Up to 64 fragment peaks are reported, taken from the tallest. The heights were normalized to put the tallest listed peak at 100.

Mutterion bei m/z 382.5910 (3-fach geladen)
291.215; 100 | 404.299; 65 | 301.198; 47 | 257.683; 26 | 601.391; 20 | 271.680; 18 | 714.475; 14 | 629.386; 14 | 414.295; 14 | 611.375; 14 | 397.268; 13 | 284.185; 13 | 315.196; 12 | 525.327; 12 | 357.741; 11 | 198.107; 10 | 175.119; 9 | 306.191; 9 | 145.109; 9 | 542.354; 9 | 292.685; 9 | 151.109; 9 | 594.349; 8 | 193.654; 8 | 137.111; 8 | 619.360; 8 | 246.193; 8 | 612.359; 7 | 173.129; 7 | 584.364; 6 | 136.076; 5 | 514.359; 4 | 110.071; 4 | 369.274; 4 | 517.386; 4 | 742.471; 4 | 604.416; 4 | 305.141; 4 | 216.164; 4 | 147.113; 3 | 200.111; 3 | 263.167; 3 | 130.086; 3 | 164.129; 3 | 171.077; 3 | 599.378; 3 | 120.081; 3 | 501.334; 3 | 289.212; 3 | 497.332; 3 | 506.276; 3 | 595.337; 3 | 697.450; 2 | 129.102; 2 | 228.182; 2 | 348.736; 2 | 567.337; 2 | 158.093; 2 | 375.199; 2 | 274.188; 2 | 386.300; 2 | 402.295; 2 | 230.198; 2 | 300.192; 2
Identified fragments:
145.11 → whole tag
151.11 → b1++
263.17 → b3-NH3++
271.68 → b3++
274.19 → y1-NH3
291.22 → y1
306.19 → b4-H2O++
315.20 → b4++
386.30 → a2
397.27 → b2-NH3
404.30 → y2
414.30 → b2
514.36 → a3
517.39 → y3
525.33 → b3-NH3
542.35 → b3
601.39 → a4
604.42 → y4
611.38 → b4-H2O
612.36 → b4-NH3
629.39 → b4
714.48 → a5
742.47 → b5
ID: [iTRAQ4plex]-RLQSIIK[iTRAQ4plex] - toss-up, 50% / [iTRAQ4plex]-RLQSLLK[iTRAQ4plex] - toss-up, 50%
Leucine and isoleucine cannot be told apart here.

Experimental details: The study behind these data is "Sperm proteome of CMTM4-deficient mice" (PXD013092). organism=Mus musculus. Recorded for this sample: material: sperm; itraq mix: Cmtm4 knockout and wild type. The enzyme used for digestion was trypsin. These spectra were measured on Q Exactive.